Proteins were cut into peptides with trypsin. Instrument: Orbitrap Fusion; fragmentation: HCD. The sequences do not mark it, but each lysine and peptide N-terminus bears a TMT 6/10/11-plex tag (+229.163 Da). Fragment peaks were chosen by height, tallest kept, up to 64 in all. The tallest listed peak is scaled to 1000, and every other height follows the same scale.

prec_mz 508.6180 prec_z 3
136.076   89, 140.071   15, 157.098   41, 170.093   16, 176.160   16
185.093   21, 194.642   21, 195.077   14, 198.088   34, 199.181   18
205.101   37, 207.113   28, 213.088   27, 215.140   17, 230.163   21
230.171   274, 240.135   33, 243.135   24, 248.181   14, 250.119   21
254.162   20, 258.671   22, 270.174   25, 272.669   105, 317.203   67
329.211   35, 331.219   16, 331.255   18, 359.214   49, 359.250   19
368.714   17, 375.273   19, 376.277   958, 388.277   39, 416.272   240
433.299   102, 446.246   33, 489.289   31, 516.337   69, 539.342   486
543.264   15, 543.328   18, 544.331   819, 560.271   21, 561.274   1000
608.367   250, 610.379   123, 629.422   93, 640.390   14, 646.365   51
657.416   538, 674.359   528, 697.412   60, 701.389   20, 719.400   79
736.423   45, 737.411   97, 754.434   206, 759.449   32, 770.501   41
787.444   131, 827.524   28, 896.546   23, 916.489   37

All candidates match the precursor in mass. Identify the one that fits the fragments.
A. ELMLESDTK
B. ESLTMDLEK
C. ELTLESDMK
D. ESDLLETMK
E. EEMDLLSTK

D - ESDLLETMK. Matching the b and y ions to the spectrum gives 2 for A, 3 for B, 3 for C, 10 for D and 2 for E.

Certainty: 99%
Annotated peaks:
- b3, 561.27
- y1, 376.28
- b4, 674.36
- whole tag, 230.17
- y3, 608.37
- b5, 787.44
- y4, 737.41
- y4-H2O, 719.40
- a4, 646.37
- b1, 359.21
- b6, 916.49
- b2, 446.25
- a5, 759.45
- LE internal, 243.14
- y2^2+, 254.16
- y1-NH3, 359.25
- LE-CO internal, 215.14
- a1, 331.22
- b3-H2O, 543.26
Likely co-fragmented peptide: SVQLLGSAYK [z=3] - b2 416.27, y2 539.34, b3 544.33, y3 610.38, b4 657.42, y4 697.41, y5 754.43, b5 770.50, b6 827.52